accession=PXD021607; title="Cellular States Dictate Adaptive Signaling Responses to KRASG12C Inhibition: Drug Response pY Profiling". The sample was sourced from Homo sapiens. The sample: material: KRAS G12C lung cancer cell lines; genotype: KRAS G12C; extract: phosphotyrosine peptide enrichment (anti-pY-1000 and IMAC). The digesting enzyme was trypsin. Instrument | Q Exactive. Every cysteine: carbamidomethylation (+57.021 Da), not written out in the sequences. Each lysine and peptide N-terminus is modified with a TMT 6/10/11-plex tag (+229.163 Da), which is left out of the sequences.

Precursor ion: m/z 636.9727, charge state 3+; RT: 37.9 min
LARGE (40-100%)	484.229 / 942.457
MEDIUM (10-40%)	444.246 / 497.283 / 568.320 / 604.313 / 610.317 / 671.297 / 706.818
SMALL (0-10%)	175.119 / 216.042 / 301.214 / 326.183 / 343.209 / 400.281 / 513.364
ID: AVLY(+79.97)ADY(+79.97)RAPGPAR
Probability: 99%
Mods: phosphorylation on Y4 and phosphorylation on Y7; Elemental formula: C77[13C]4H128N21[15N]O27P2; Calculated mass: 1907.8899 Da; Error: +3.3 ppm; Matched intensity: 89%; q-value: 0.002; Protein: Kin of IRRE-like protein 1 (KIRREL1, Q96J84); Neutral mass: 1907.896 Da
Ion assignments: {"y1": 175.119, "imm Y(ph)": 216.042, "y3-NH3": 326.183, "y3": 343.209, "b2": 400.281, "y8++": 484.229, "y5": 497.283, "b3": 513.364, "y6": 568.320, "parent-H3PO4+++": 604.313, "b8++": 671.297, "b9++": 706.818, "b6": 942.457}